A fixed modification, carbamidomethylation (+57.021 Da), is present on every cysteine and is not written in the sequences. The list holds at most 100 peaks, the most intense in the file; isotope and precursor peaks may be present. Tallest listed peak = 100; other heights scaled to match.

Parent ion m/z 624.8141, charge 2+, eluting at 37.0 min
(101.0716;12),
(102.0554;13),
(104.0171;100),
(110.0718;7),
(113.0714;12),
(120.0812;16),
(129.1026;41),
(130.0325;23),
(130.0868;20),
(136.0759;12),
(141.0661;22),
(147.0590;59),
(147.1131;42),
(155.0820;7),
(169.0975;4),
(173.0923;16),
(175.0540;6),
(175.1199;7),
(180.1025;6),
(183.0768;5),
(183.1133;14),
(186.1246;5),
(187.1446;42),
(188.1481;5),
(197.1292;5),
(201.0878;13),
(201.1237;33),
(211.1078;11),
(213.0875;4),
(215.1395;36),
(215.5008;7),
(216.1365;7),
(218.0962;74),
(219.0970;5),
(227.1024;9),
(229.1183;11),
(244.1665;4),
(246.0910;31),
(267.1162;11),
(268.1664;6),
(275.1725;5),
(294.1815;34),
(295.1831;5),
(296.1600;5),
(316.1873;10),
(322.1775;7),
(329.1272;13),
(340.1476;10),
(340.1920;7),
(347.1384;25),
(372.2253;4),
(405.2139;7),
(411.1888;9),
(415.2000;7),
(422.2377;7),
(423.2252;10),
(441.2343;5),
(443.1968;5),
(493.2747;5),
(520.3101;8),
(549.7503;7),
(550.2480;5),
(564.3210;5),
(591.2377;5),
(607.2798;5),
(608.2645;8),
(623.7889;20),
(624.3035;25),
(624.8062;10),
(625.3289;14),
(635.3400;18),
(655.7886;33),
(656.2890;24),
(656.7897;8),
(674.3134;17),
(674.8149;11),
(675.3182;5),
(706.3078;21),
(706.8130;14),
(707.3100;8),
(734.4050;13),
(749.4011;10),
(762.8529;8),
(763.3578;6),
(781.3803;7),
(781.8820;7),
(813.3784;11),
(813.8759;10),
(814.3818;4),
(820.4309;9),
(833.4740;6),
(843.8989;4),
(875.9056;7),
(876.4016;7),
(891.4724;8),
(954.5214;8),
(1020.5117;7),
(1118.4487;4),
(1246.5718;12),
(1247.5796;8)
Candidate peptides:
1. EVEAANAAAFQK 99%
Elemental formula: C54H85N15O19; Calculated monoisotopic mass: 1247.6146 Da; Mass error: -0.8 ppm; Cleavages seen: 10 of 11; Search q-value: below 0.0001; Source protein: GPA1, alpha subunit of a heterotrimeric G protein (GPA1, D7FP05); Observed mass: 1247.614 Da; Residues the ladder does not order: E1-V2
Fragment matches: 147.1131 -> y1, 129.1026 -> y1-18, 201.1237 -> a2, 130.0868 -> y1-17, 635.3400 -> y6, 120.0812 -> immonium F, 102.0554 -> a1, 101.0716 -> immonium Q, 229.1183 -> b2, 211.1078 -> b2-18, 340.1476 -> b3-18, 749.4011 -> y7, 820.4309 -> y8, 411.1888 -> b4-18, 891.4724 -> y9, 1020.5117 -> y10, 422.2377 -> y3, 405.2139 -> y3-17, 564.3210 -> y5, 275.1725 -> y2, 493.2747 -> y4

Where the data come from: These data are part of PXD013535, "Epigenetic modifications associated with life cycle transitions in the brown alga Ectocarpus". Material from Ectocarpus siliculosus was analysed. Recorded for this sample: strain: Ec32; material: histones from isolated nuclei; extract: acid-extracted histones, SDS-PAGE gel band, protease digest. Digestion protease: trypsin. Spectra were recorded on Q Exactive HF-X using HCD fragmentation.